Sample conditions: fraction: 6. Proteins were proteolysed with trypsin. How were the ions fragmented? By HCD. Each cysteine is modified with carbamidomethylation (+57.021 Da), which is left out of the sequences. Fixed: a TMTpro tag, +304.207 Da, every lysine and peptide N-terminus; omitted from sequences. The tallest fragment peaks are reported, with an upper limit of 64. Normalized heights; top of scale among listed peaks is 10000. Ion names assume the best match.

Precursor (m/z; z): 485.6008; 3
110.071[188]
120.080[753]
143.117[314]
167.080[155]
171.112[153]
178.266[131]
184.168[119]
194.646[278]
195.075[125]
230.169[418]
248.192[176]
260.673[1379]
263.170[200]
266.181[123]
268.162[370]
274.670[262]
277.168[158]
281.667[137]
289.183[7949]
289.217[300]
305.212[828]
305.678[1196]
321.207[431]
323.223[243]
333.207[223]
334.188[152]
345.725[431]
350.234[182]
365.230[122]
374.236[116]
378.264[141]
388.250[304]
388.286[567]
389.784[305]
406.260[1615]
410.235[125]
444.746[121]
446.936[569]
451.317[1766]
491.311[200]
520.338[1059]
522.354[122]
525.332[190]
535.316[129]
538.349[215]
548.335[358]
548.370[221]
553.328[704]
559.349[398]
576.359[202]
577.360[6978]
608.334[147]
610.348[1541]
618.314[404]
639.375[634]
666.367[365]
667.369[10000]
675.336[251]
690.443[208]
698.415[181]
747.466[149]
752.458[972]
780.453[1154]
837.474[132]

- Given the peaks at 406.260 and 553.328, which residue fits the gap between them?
  The match is phenylalanine (F): gap 147.068, residue mass 147.068.

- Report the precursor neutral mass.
  Result 1453.781 Da; calc: (m/z − 1.00728) × 3.

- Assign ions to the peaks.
  451.317 [y(1)] | 618.314 [y(2)] | 675.336 [y(3)] | 406.260 [b(1)] | 553.328 [b(2)] | 610.348 [b(3)] | 667.369 [b(4)] | 780.453 [b(5)] | 837.474 [b(6)] | 520.338 [y(2)-H3PO4] | 260.673 [y(2)-H3PO4++] | 577.360 [y(3)-H3PO4] | 289.183 [y(3)-H3PO4++] | 690.443 [y(4)-H3PO4] | 345.725 [y(4)-H3PO4++] | 747.466 [y(5)-H3PO4] | 374.236 [y(5)-H3PO4++] | 535.316 [b(2)-H2O] | 378.264 [a(1)] | 525.332 [a(2)] | 639.375 [a(4)] | 752.458 [a(5)] | 143.117 [internal GL-CO] | 171.112 [internal GL] | 120.080 [imm. F] | 305.212 [intact tag]

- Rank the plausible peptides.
  TFGGLGS(+79.97)K (secure)

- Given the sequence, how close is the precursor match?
  Error in ppm: -1.5 (calculated m/z 485.6015).

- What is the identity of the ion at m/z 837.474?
  The identity of the m/z 837.474 peak is b(6): the first 6 residues (TFGGLG), charge 1+.